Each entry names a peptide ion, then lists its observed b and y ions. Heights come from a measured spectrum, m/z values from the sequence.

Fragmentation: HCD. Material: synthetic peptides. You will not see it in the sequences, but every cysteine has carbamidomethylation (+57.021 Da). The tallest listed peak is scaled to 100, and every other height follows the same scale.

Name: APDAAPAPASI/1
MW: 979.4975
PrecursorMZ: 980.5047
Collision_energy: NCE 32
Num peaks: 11
169.097 33 b2+
219.134 10 y2+
284.124 29 b3+
355.161 52 b4+
387.224 100 y4+
426.198 37 b5+
458.261 12 y5+
523.251 14 b6+
555.314 48 y6+
594.288 21 b7+
626.351 7 y7+

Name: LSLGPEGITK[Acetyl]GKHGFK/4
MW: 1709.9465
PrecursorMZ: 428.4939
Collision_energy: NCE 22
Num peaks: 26
147.113 2 y1+
201.123 25 b2+
315.515 4 y8+++
337.193 4 y6++
351.203 4 y3+
353.210 7 y9+++
371.229 20 b4+
372.217 15 y10+++
422.245 7 y7++
447.582 45 y12+++
466.589 41 y13+++
468.282 10 b5+
472.769 71 y8++
473.265 25 b14+++
488.262 2 y4+
504.284 37 y14+++
529.311 16 y9++
533.295 8 y15+++
557.822 100 y10++
597.324 1 b6+
622.343 22 y11++
654.346 9 b7+
670.870 20 y12++
673.378 4 y6+
699.380 65 y13++
944.531 1 y8+

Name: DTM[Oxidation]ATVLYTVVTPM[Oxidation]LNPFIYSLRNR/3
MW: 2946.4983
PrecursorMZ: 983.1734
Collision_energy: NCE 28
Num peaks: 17
175.119 17 y1+
364.117 42 b3+
435.154 25 b4+
536.202 25 b5+
635.271 25 b6+
748.355 25 b7+
818.935 42 y13++
869.459 50 y14++
918.993 58 y15++
968.527 33 y16++
1019.051 75 y17++
1068.595 42 y8+
1100.583 83 y18++
1157.125 100 y19++
1206.659 25 y20++
1257.183 8 y21++
1292.701 17 y22++

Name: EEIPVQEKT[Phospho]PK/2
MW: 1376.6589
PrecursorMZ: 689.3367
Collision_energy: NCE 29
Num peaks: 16
147.113 4 y1+
244.166 22 y2+
259.092 77 b2+
372.177 9 b3+
405.691 1 y6++
425.180 4 y3+
469.229 2 b4+
503.752 92 y8++
553.275 4 y4+
560.294 20 y9++
624.815 2 y10++
682.317 7 y5+
810.376 8 y6+
909.444 9 y7+
1006.497 100 y8+
1119.581 4 y9+

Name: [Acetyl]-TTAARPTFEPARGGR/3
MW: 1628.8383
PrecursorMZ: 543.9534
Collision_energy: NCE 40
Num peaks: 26
175.119 4 y1+
223.135 2 y4++
245.113 2 b2+
258.654 1 y5++
289.162 8 y3+
307.180 63 y6++
316.150 9 b3+
371.701 1 y7++
387.187 2 b4+
445.236 3 y8++
495.759 2 y9++
543.289 5 b5+
544.286 100 y10++
613.353 6 y6+
640.341 1 b6+
657.855 1 y12++
671.349 2 b12++
693.373 1 y13++
728.371 1 b14++
741.389 5 b7+
742.395 2 y7+
743.897 2 y14++
888.457 4 b8+
889.464 2 y8+
990.512 6 y9+
1017.500 10 b9+

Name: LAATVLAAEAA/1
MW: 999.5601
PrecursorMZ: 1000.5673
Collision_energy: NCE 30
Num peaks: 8
185.128 19 b2+
256.166 35 b3+
357.213 38 b4+
456.282 100 b5+
569.366 43 b6+
640.403 45 b7+
711.440 14 b8+
840.483 13 b9+

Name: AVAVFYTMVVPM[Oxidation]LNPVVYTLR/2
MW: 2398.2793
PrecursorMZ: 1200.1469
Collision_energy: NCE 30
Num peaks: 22
171.113 7 b2+
175.119 4 y1+
242.150 23 b3+
288.203 2 y2+
341.218 17 b4+
488.287 10 b5+
552.314 14 y4+
651.350 9 b6+
659.863 3 y11++
752.398 10 b7+
847.504 14 y7+
883.438 18 b8+
961.547 9 y8+
982.507 13 b9+
1074.631 3 y9+
1081.575 2 b10+
1318.719 100 y11+
1417.787 27 y12+
1516.856 13 y13+
1647.896 4 y14+
1748.944 4 y15+
1847.980 2 b17+

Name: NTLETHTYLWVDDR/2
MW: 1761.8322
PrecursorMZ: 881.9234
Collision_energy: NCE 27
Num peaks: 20
175.119 50 y1+
216.098 29 b2+
290.146 93 y2+
405.173 21 y3+
458.225 21 b4+
504.241 21 y4+
559.272 14 b5+
690.321 57 y5+
696.331 14 b6+
774.378 64 y12++
797.379 29 b7+
803.405 29 y6+
966.468 57 y7+
1067.516 93 y8+
1073.526 21 b9+
1204.575 93 y9+
1259.605 14 b10+
1305.622 100 y10+
1434.665 57 y11+
1473.701 50 b12+

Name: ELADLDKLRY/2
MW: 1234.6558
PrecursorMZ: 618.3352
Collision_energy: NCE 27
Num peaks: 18
182.081 21 y1+
243.134 39 b2+
314.171 7 b3+
338.182 14 y2+
404.240 14 y6++
429.198 14 b4+
451.266 18 y3+
461.753 25 y7++
497.272 89 y8++
527.798 39 b9++
542.282 7 b5+
553.814 50 y9++
579.361 29 y4+
657.309 7 b6+
694.388 43 y5+
807.472 32 y6+
922.499 54 y7+
993.536 100 y8+

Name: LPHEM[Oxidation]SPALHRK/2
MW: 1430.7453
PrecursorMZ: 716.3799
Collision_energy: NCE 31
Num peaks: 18
211.144 3 b2+
303.214 3 y2+
348.203 8 b3+
440.273 5 y3+
477.246 4 b4+
542.782 6 y9++
565.277 2 b10++
611.311 100 y10++
624.281 2 b5+
624.394 2 y5+
643.327 17 b11++
659.838 40 y11++
711.313 2 b6+
721.447 9 y6+
808.479 8 y7+
955.514 10 y8+
1084.557 11 y9+
1221.616 6 y10+

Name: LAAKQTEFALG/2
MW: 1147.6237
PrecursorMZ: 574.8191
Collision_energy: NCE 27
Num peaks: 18
185.128 25 b2+
189.123 57 y2+
256.166 3 b3+
260.160 7 y3+
371.708 7 b7++
384.261 1 b4+
407.229 6 y4+
445.243 39 b8++
480.761 44 b9++
512.319 4 b5+
537.303 6 b10++
613.367 3 b6+
742.409 24 b7+
889.478 26 b8+
893.473 1 y8+
960.515 100 b9+
964.510 6 y9+
1035.547 2 y10+